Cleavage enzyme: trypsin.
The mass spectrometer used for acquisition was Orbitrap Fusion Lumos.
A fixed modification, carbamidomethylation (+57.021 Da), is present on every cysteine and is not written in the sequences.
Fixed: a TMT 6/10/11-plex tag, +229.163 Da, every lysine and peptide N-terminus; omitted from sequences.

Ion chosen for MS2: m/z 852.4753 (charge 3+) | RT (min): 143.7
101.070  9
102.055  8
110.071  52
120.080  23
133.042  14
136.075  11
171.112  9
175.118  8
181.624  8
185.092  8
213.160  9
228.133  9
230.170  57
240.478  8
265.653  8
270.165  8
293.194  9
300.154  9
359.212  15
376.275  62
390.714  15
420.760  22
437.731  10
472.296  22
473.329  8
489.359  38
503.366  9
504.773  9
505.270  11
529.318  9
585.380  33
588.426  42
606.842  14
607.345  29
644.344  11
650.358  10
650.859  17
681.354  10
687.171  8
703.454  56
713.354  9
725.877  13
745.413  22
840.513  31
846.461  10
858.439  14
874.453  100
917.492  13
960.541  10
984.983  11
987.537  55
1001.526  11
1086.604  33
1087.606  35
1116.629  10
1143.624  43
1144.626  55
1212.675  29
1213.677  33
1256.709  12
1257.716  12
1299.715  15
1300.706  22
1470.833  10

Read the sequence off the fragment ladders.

The neutral mass is 2554.404 Da for the 3+ precursor at m/z 852.4753.

In the y series, reading runs from the C-terminus and begins at water plus a proton (19.018):
y1 376.275: +357.257 = K(+229.16)
y2 489.359: +113.084 = L/I
y3 588.426: +99.067 = V
y4 703.454: +115.028 = D
y5 840.513: +137.059 = H
y? 1212.675: +372.162 = tentatively W + W
y? 1299.715: +87.040 = S
How far from the last y ion to MH+? 1255.70 = an unassigned stretch

Starting from a proton (1.007), the b series reads from the N-terminus:
b1 359.212: +358.205 = E with the terminal +229.16
b2 472.296: +113.084 = L/I
b3 585.380: +113.084 = L/I
b4 745.413: +160.033 = C(+57.02)
b5 874.453: +129.040 = E
b6 987.537: +113.084 = L/I
b7 1086.604: +99.067 = V
b8 1143.624: +57.020 = G
b9 1256.709: +113.085 = L/I

So far the sequence reads ELLCELVGLS[gap 372.162]HDVLK, with masses in place of the unread parts. Each L may be isoleucine.

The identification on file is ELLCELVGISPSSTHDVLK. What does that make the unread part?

PSST accounts for the 372.162 gap (calc. 372.164).
Total: 2554.408 Da calculated, 2554.404 Da from the precursor.

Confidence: 0.99
Peak labels: y1 = 376.275, y2 = 489.359, y3 = 588.426, y4 = 703.454, y5 = 840.513, y5^2+ = 420.760, y9 = 1212.675, y9^2+ = 606.842, y10 = 1299.715, y10^2+ = 650.358, b1 = 359.212, b2 = 472.296, b3 = 585.380, b4 = 745.413, b5 = 874.453, b6 = 987.537, b7 = 1086.604, b8 = 1143.624, b9 = 1256.709, a5 = 846.461, int GI = 171.112, int SP = 185.092, int LV = 213.160, imm E = 102.055, imm H = 110.071, imm C(cam) = 133.042, tag ion = 230.170, b7 13C = 1087.606, b8 13C = 1144.626, y9 13C = 1213.677, b9 13C = 1257.716